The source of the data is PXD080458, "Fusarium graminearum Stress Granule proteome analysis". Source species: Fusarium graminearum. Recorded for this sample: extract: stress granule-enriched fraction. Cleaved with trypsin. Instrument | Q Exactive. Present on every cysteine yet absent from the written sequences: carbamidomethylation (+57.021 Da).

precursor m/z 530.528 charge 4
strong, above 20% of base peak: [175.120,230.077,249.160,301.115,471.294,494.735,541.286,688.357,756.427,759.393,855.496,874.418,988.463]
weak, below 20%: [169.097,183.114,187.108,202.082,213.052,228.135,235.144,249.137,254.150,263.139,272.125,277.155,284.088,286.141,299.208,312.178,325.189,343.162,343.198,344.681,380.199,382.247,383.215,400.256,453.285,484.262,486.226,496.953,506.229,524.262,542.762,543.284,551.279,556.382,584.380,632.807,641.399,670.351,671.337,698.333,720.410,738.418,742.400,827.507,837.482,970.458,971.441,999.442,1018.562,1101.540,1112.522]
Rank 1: KGLTALGDVYINDAFGTAHR
Match confidence: firm, 99%
Modifications: none
Molecular formula: C94H147N27O29
Explained intensity: 93%
Backbone bonds with an ion: 17 of 19
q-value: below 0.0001
Precursor neutral mass: 2118.083 Da
Order not fixed by the main ion series: K1-L3
Fragment annotation: b8+ (756.43); y5+ (541.29); y9+ (988.46); y6+ (688.36); y7+ (759.39); b5+ (471.29); int. YI-CO (249.16); y8+ (874.42); b9+ (855.50); int. NDA (301.12); int. ND (230.08); y1+ (175.12); y9++ (494.74); b6+ (584.38); y3+ (383.22); b5-H2O+ (453.29); b10+ (1018.56); y4+ (484.26); y9-NH3+ (971.44); y11++ (632.81); y10++ (551.28); int. YI (277.16); int. IND (343.16); y2+ (312.18); b8-H2O+ (738.42); y10+ (1101.54); int. VY-CO (235.14); y9-NH3++ (486.23); int. IN (228.14); a6+ (556.38); int. GDV (272.13); int. LGD (286.14); b7+ (641.40); b3+ (299.21); y5-NH3+ (524.26); int. VY (263.14); y9-H2O+ (970.46); y7++ (380.20); b4-H2O+ (382.25); b4+ (400.26); y6++ (344.68); int. YIND (506.23); b9-H2O+ (837.48); y10-NH3++ (542.76); int. ND-CO (202.08); b2-NH3+ (169.10); int. GLTA (343.20); y6-H2O+ (670.35); y6-NH3+ (671.34)